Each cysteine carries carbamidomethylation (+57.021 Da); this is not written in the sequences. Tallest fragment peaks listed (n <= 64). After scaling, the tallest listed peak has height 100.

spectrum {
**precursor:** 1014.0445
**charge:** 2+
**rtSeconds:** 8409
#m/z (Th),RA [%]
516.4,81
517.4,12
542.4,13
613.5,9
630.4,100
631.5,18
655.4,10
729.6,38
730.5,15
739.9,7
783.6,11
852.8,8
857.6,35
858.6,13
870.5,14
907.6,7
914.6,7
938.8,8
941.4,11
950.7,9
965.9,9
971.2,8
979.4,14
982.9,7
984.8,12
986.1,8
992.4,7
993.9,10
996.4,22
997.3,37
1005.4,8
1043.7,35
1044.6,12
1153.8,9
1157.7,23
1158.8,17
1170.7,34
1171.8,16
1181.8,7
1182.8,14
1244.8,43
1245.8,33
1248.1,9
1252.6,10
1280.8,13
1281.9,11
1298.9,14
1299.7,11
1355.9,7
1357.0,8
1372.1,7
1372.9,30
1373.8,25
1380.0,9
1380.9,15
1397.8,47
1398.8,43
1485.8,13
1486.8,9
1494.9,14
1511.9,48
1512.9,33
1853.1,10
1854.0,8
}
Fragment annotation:
516.4,y4
630.4,y5 +N
729.6,y6 +V
857.6,y7 +Q
1043.7,y8 +W
1157.7,y9 +N
1244.8,y10 +S
1372.9,y11 +Q
1485.8,y12 +I
542.4,b5
655.4,b6 +I
783.6,b7 +Q
870.5,b8 +S
984.8,b9 +N
1170.7,b10 +W
1298.9,b11 +Q
1397.8,b12 +V
1511.9,b13 +N
1853.1,b16 +PML
613.5,y5-NH3
1355.9,y11-NH3
852.8,b8-H2O
1153.8,b10-NH3
1280.8,b11-H2O
1380.9,b12-NH3
1494.9,b13-NH3
1005.4,p-H2O++
517.4,y4 iso1
631.5,y5 iso1
730.5,y6 iso1
858.6,y7 iso1
1044.6,y8 iso1
1158.8,y9 iso1
1171.8,b10 iso1
1245.8,y10 iso1
1281.9,b11-H2O iso1
1299.7,b11 iso1
1373.8,y11 iso1
1398.8,b12 iso1
1486.8,y12 iso1
1512.9,b13 iso1
1854.0,b16 iso1
Candidate sequences:
1) SLIEVIQSNWQVNPMLR | 0.99
Mods: none
Molecular formula: C90H147N25O26S
Monoisotopic mass: 2026.0670 Da
Share of listed intensity explained: 80%
Bonds covered: 10 of 16
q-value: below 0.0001
Protein match: ATP-dependent helicase/deoxyribonuclease subunit B (addB, A6QFH7)
Location: 376-392
Precursor neutral mass: 2026.074 Da
Residues the ladder does not order: S1-V5, P14-L16

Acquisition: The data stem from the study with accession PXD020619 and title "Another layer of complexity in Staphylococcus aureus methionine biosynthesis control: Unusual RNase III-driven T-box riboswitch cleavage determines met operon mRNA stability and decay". This sample is of Staphylococcus aureus subsp. aureus str. Newman origin. Recorded for this sample: strain: Newman; material: cells; medium: chemically defined medium without methionine; treatment: methionine addition after methionine deprivation; dose: 10 mM methionine; time: 240 min after methionine addition; method: Orbitrap Elite, label-free. Peptides were produced with trypsin as the protease. Spectra were acquired by CID fragmentation. Expect fragment mass errors of up to 0.5 m/z.